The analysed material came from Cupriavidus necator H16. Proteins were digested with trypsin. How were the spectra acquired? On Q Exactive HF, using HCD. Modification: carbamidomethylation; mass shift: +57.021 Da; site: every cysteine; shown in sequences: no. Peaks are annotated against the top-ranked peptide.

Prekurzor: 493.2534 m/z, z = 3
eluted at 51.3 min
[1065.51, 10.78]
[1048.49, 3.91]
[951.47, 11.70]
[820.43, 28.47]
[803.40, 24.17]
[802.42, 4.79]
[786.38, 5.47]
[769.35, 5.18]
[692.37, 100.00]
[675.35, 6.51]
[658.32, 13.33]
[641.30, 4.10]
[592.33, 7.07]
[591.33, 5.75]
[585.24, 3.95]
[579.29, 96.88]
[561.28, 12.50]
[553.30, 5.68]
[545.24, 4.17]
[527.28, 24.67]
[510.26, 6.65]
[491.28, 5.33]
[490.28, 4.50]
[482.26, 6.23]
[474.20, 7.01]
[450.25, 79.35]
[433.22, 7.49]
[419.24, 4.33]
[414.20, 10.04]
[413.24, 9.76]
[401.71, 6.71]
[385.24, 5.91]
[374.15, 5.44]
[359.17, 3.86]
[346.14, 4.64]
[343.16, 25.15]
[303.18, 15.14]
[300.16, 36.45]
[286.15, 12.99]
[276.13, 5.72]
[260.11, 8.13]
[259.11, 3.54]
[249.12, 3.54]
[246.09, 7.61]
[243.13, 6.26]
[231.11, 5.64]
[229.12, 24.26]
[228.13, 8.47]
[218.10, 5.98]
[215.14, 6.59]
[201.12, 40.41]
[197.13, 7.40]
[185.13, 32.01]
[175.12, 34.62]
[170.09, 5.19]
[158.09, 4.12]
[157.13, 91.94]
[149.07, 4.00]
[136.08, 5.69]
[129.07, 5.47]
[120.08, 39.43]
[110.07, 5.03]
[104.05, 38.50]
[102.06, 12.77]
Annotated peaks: E immonium (102.06), M immonium (104.05), F immonium (120.08), a2 (157.13), y1-NH3 (158.09), y1 (175.12), b2 (185.13), LD-CO internal (201.12), LE-CO internal (215.14), NM-CO internal (218.10), LN internal (228.13), LD internal (229.12), LE internal (243.13), NM internal (246.09), MQ internal (260.11), FQ internal (276.13), y2-NH3 (286.15), b3 (300.16), y2 (303.18), DLN internal (343.16), LNM internal (359.17), NMQ internal (374.15), a4 (385.24), y6-H2O++ (401.71), b4 (413.24), y3-NH3 (433.22), y3 (450.25), DLNM internal (474.20), b5-NH3 (510.26), b5 (527.28), y4-H2O (561.28), y4 (579.29), b6-NH3 (641.30), b6 (658.32), y5-NH3 (675.35), y5 (692.37), b7-NH3 (769.35), b7 (786.38), y6-H2O (802.42), y6-NH3 (803.40), y6 (820.43), y7 (951.47), y8-NH3 (1048.49), y8 (1065.51)
ID: ALDLNMQLEFQR (prob. 0.99)
Molecular formula: C64H104N18O20S; Error: -0.8 ppm; Matched intensity: 90%; Bond coverage: 10 of 11; Protein's organism: Cupriavidus necator